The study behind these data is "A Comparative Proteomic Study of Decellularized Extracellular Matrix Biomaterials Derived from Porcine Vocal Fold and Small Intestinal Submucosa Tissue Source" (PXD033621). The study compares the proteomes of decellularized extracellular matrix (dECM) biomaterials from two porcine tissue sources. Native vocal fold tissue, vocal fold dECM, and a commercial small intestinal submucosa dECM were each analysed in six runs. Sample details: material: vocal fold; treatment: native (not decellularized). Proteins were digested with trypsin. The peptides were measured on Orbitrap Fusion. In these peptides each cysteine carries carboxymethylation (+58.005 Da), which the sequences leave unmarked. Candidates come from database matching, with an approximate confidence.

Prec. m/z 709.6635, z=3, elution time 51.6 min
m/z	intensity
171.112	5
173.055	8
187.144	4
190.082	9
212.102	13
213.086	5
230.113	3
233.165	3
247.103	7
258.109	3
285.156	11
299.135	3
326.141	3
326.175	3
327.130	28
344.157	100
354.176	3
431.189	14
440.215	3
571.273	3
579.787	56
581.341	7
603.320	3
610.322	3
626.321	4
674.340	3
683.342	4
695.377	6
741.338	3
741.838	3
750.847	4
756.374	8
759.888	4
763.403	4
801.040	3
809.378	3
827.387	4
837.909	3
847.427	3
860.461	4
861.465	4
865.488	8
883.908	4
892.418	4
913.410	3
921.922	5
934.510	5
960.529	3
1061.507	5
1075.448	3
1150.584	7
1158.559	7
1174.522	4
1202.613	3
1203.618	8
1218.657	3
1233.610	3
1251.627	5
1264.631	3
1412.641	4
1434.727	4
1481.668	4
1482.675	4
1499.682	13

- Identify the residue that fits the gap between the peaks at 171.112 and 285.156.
  It works out to 114.044, which fits asparagine (N) (residue mass 114.043).

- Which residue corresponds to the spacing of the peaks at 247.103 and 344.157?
  Here the gap is 97.054, a match for proline (P) with its residue mass of 97.053.

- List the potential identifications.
  GLNPDIVRPQQSETCSPGGN, confident

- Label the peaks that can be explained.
  190.08 = y2, 247.10 = y3, 344.16 = y4, 431.19 = y5, 921.92 = y17++, 171.11 = b2, 285.16 = b3, 610.32 = b6, 865.49 = b8, 1218.66 = b11, 1434.73 = b13, 892.42 = b16++, 173.06 = y2-NH3, 327.13 = y4-NH3, 913.41 = y17-NH3++, 883.91 = b16-NH3++, 212.10 = internal NP, 213.09 = internal PD, 299.14 = internal SPGG, 354.18 = internal PQQ, 440.22 = internal LNPD, 581.34 = internal PDIVR

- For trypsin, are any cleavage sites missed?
  None.

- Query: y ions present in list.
  y2, y3, y4, y5 and y17.

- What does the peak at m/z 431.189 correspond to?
  That peak, m/z 431.189, is y5: the last 5 residues (SPGGN), charge 1+.

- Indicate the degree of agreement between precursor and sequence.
  From the calculated m/z, 709.6639, an error of -0.6 ppm follows.